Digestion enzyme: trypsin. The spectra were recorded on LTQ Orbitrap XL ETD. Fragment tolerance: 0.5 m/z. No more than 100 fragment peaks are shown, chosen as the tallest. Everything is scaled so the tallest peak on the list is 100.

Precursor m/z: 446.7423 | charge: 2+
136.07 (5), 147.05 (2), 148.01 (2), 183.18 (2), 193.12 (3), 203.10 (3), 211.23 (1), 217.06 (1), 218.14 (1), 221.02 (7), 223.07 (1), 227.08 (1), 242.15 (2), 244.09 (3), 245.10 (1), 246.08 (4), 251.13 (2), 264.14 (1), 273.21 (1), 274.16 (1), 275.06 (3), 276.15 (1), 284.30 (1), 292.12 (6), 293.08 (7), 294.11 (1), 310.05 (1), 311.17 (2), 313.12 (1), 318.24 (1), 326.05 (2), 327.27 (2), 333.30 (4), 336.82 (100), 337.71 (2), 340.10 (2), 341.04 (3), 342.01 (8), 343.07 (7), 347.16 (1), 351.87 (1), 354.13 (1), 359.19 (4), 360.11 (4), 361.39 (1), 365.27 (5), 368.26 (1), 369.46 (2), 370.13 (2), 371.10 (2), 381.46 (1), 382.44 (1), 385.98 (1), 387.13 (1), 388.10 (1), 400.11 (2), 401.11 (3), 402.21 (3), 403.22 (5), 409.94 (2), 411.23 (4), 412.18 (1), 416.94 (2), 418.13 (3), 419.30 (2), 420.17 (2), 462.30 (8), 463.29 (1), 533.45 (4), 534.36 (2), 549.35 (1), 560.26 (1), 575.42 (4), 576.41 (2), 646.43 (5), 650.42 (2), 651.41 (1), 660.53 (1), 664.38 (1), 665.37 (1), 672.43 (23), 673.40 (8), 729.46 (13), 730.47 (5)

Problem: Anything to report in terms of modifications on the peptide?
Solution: Modifications to report: none.

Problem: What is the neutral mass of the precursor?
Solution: (m/z − 1.00728) × 2 = 891.470 Da.

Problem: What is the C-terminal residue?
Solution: K, that is, lysine.

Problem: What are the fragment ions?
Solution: 246.08 (y_2+) | 333.30 (y_3+) | 462.30 (y_4+) | 575.42 (y_5+) | 672.43 (y_6+) | 336.82 (y_6++) | 729.46 (y_7+) | 365.27 (y_7++) | 203.10 (b_2-H2O+) | 193.12 (a_2+) | 403.22 (a_4+) | 463.29 (y_4+ 13C) | 576.41 (y_5+ 13C) | 673.40 (y_6+ 13C) | 730.47 (y_7+ 13C)

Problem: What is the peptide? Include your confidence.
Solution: YGPIESVK (prob. 0.99)